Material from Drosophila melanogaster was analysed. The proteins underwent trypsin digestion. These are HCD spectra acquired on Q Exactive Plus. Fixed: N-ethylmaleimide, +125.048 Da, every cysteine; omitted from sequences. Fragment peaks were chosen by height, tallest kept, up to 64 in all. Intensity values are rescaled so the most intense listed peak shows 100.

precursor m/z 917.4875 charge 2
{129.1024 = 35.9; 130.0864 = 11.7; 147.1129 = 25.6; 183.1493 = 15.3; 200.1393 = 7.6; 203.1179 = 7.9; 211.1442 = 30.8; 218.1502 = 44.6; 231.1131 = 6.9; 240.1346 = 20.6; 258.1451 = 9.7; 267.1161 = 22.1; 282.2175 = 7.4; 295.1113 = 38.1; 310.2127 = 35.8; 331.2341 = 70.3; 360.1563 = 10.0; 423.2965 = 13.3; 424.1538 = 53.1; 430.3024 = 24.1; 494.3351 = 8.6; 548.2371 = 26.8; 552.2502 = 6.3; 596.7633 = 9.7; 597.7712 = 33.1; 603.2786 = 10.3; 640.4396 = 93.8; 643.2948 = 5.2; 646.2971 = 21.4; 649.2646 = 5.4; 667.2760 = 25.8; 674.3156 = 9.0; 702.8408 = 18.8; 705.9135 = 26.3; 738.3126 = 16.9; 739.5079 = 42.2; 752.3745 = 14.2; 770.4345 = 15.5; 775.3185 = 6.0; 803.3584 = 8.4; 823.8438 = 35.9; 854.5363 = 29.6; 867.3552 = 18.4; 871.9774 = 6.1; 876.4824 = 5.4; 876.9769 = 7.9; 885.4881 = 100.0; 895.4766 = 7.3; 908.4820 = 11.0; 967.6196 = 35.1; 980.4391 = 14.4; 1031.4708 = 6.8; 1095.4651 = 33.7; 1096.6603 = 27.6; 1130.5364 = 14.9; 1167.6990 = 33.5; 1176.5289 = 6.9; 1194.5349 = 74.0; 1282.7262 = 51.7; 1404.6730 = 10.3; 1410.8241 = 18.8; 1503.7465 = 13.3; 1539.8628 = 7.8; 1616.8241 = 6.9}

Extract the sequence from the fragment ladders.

For precursor m/z 917.4875 and charge 2+: neutral mass 1832.960 Da.

Series: y; read from: C-terminus; start: water plus a proton (19.018):
y1 147.1129: +128.0951 = K
y2 218.1502: +71.0373 = A
y3 331.2341: +113.0839 = L/I
y4 430.3024: +99.0683 = V
y6 640.4396: +210.1372 = a gap (could be L/I + P, in either order)
y7 739.5079: +99.0683 = V
y8 854.5363: +115.0284 = D
y9 967.6196: +113.0833 = L/I
y10 1096.6603: +129.0407 = E
y11 1167.6990: +71.0387 = A
y12 1282.7262: +115.0272 = D
y13 1410.8241: +128.0979 = K
y14 1539.8628: +129.0387 = E
Spacing between the final y ion and MH+: 294.10 = a gap (could be F + M(+15.99), or M + Y, in either order)

In the b series, reading runs from the N-terminus and begins at a proton (1.007):
b2 295.1113: +294.1040 = a gap (could be F + M(+15.99), or M + Y, in either order)
b3 424.1538: +129.0425 = E
b4 552.2502: +128.0964 = K
b5 667.2760: +115.0258 = D
b6 738.3126: +71.0366 = A
b7 867.3552: +129.0426 = E
b8 980.4391: +113.0839 = L/I
b9 1095.4651: +115.0260 = D
b10 1194.5349: +99.0698 = V
b12 1404.6730: +210.1381 = a gap (could be L/I + P, in either order)
b13 1503.7465: +99.0735 = V
b14 1616.8241: +113.0776 = L/I
Mass difference, last b ion to MH+ minus H2O: 199.13 = a gap (could be A + K, in either order)

Reading, N- to C-terminus: [294.1040]EKDAELDV[210.1381]VLAK (unresolved stretches are given as masses). Leu and Ile weigh the same, so both are written L.

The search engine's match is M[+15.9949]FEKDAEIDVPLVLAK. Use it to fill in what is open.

M[+15.9949]F accounts for the 294.1040 gap (calc. 294.104).
PL accounts for the 210.1381 gap (calc. 210.137).
Total: 1832.959 Da calculated, 1832.960 Da from the precursor.

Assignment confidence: 99%
Assignments: p-CH4SO^2+ = 885.4881 | y6 = 640.4396 | b10 = 1194.5349 | y3 = 331.2341 | b3 = 424.1538 | y12 = 1282.7262 | y2 = 218.1502 | y7 = 739.5079 | b2 = 295.1113 | y1-H2O = 129.1024 | int(VPL) = 310.2127 | y9 = 967.6196 | b9 = 1095.4651 | y11 = 1167.6990 | b10^2+ = 597.7712 | int(PL) = 211.1442 | y8 = 854.5363 | y10 = 1096.6603 | b9^2+ = 548.2371 | y13^2+ = 705.9135 | b5 = 667.2760 | y1 = 147.1129 | y4 = 430.3024 | a2 = 267.1161 | b11^2+ = 646.2971 | int(EK-H2O) = 240.1346 | b12^2+ = 702.8408 | y13 = 1410.8241 | b7 = 867.3552 | b6 = 738.3126 | y14^2+ = 770.4345 | int(PL-CO) = 183.1493 | b10-CH4SO = 1130.5364 | b8 = 980.4391 | b13^2+ = 752.3745 | b13 = 1503.7465 | int(PLVL) = 423.2965 | y1-NH3 = 130.0864 | p-H2O^2+ = 908.4820 | b5-CH4SO = 603.2786 | b12 = 1404.6730 | b3-CH4SO = 360.1563 | int(EK) = 258.1451 | b6-CH4SO = 674.3156 | int(PLVLA) = 494.3351 | b7-CH4SO = 803.3584 | y14 = 1539.8628 | y2-H2O = 200.1393 | b2-CH4SO = 231.1131 | b14 = 1616.8241 | b10-H2O = 1176.5289 | b9-CH4SO = 1031.4708 | b4 = 552.2502 | b5-H2O = 649.2646